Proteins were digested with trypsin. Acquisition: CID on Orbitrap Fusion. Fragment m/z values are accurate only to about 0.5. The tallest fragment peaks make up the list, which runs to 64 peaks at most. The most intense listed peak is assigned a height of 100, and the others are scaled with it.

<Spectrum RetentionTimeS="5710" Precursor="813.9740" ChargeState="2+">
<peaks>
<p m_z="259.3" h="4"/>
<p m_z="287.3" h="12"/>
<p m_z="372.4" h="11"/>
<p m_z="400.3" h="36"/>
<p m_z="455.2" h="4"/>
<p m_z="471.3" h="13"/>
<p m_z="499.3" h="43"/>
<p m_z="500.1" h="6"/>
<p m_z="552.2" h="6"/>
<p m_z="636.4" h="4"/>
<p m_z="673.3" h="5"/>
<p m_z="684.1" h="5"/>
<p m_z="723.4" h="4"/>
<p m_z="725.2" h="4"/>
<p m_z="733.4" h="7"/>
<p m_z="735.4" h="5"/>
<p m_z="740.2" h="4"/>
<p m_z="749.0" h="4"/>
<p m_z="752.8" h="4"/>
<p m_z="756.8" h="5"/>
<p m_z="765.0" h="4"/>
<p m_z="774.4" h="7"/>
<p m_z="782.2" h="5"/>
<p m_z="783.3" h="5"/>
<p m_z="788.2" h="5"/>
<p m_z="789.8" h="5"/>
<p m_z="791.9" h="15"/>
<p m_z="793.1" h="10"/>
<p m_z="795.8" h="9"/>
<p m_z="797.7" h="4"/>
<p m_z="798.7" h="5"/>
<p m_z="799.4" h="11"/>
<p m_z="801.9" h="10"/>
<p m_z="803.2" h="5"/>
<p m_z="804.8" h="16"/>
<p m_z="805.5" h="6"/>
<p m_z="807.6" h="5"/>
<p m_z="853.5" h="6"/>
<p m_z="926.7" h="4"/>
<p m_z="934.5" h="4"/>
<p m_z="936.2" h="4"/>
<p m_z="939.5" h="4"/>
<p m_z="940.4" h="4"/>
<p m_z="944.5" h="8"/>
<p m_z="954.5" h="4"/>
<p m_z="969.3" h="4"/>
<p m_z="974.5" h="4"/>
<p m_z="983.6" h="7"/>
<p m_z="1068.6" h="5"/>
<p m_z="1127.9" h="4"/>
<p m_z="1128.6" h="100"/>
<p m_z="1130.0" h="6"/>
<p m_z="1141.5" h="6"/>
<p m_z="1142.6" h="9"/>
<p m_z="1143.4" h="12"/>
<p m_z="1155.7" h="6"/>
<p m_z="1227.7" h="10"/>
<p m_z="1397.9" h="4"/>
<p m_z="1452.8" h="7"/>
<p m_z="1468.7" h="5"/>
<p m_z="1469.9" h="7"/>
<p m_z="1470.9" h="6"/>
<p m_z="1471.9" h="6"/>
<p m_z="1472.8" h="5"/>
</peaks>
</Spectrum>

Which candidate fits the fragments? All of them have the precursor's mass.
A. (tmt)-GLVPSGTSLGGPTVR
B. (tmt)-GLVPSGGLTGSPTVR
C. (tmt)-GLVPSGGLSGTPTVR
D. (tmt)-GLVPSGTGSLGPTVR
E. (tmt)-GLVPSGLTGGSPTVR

(tmt)-GLVPSGLTGGSPTVR, candidate E. The number of matched b and y ions is 9 for A, 11 for B, 10 for C, 9 for D and 14 for E.

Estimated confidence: secure, 99%
Identified fragments:
673.3 y7
774.4 y8 +T
944.5 y10 +GL
1128.6 y12 +PS
1227.7 y13 +V
287.3 b1 +(tmt)-G
400.3 b2 +L
499.3 b3 +V
853.5 b7
954.5 b8 +T
1068.6 b10 +GG
1155.7 b11 +S
1452.8 b14 +PTV
455.2 y4-17
259.3 a1
372.4 a2
471.3 a3
983.6 a9
804.8 precursor-18(2+)
500.1 b3+i